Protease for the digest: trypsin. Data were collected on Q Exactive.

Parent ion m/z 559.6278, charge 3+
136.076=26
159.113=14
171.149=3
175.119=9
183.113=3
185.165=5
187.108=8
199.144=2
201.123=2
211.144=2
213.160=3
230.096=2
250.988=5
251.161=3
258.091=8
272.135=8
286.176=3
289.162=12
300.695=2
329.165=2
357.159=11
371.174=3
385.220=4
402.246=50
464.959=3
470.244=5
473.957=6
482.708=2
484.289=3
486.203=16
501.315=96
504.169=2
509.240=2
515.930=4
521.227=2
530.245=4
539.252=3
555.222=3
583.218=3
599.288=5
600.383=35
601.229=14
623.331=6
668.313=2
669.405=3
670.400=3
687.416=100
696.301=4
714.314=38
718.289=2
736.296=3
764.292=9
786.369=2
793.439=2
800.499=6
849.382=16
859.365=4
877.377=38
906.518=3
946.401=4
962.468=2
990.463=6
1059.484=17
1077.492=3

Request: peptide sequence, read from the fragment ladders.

The precursor at m/z 559.6278, charge 3+, has a neutral mass of 1675.862 Da.

From a start of water plus a proton (19.018), the y ions read from the C-terminal end:
y1 175.119: +156.101 = R
y2 289.162: +114.043 = N
y3 402.246: +113.084 = L/I
y4 501.315: +99.069 = V
y5 600.383: +99.068 = V
y6 687.416: +87.033 = S
y7 800.499: +113.083 = L/I
Final y -> MH+: 876.37 = a gap, left open

From a start of one proton (1.007), the b ions read from the N-terminal end:
b2 211.144: +210.137 = possibly L/I + P
b3 371.174: +160.030 = C(+57.02)
b4 470.244: +99.070 = V
b5 599.288: +129.044 = E
b6 714.314: +115.026 = D
b7 877.377: +163.063 = Y
b8 990.463: +113.086 = L/I
b9 1077.492: +87.029 = S

What the steps support is <210.137>C(cam)VEDYLSVVLNR; they leave the rest open. Mass does not tell L from I, so L stands for either.

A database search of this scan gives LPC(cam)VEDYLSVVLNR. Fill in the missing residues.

210.137: LP, 210.137 by calculation
The whole peptide comes to 1675.860 Da, against 1675.862 measured.

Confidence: firm
Peak annotations: y1 175.119 | y2 289.162 | y3 402.246 | y4 501.315 | y4^2 251.161 | y5 600.383 | y5^2 300.695 | y6 687.416 | y7 800.499 | b2 211.144 | b3 371.174 | b4 470.244 | b5 599.288 | b6 714.314 | b7 877.377 | b8 990.463 | b9 1077.492 | y2-NH3 272.135 | y3-NH3 385.220 | y4-NH3 484.289 | y6-H2O 669.405 | b6-H2O 696.301 | b7-H2O 859.365 | b9-H2O 1059.484 | a7 849.382 | a8 962.468 | int(SV-CO) 159.113 | int(VV-CO) 171.149 | int(LS-H2O) 183.113 | int(VL-CO) 185.165 | int(SV) 187.108 | int(VV) 199.144 | int(LS) 201.123 | int(VL) 213.160 | int(PC(cam)-CO) 230.096 | int(PC(cam)) 258.091 | int(SVV) 286.176 | int(PC(cam)V) 357.159 | int(PC(cam)VE) 486.203 | int(EDYL) 521.227 | int(PC(cam)VED) 601.229 | int(PC(cam)VEDY) 764.292 | imm. Y 136.076